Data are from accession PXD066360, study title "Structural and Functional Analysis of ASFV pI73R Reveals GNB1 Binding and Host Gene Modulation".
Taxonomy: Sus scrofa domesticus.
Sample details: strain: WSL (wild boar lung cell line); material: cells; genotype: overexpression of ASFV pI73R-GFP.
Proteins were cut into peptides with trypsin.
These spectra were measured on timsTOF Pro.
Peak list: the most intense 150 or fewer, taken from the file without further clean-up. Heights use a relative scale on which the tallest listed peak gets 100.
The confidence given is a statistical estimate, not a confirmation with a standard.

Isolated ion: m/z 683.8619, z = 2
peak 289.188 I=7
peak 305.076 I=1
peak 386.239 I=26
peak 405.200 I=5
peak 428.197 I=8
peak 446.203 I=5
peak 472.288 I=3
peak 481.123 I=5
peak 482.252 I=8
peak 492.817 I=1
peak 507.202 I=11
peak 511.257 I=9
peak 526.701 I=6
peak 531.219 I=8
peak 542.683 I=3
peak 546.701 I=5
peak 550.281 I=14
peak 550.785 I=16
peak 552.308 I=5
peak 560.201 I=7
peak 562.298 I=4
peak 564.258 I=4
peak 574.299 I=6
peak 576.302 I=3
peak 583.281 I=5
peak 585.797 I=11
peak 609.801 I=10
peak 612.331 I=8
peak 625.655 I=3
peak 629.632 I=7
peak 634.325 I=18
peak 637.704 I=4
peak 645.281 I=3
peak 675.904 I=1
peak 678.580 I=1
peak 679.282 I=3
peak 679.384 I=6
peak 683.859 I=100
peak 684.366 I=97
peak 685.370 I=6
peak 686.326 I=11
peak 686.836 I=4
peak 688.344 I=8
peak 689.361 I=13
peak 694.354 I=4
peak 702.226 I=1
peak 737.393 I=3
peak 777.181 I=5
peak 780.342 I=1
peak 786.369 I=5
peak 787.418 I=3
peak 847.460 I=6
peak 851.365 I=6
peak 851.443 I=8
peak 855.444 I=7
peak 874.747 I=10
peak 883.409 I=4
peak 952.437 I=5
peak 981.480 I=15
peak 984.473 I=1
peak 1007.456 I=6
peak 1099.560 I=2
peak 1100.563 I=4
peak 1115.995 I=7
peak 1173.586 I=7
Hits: {"VPAPSQVNGMPAAK": 0.99}
Modifications: none
Elemental formula: C59H99N17O18S
Monoisotopic mass: 1365.7075 Da
Mass error: +1.3 ppm
Matched intensity: 56%
Cleavages seen: 8 of 13
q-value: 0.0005
Precursor neutral mass: 1365.709 Da
Peak identities: 683.859 = precursor^2 | 684.366 = precursor^2 iso1 | 386.239 = y4 | 634.325 = y13^2 | 550.785 = y11^2 iso1 | 981.480 = b10 | 550.281 = y11^2 | 585.797 = y12^2 | 688.344 = y7 | 289.188 = y3 | 679.384 = b7 | 574.299 = y6 | 583.281 = PSQVNG internal | 562.298 = b6-H2O | 787.418 = y8 | 1099.560 = y11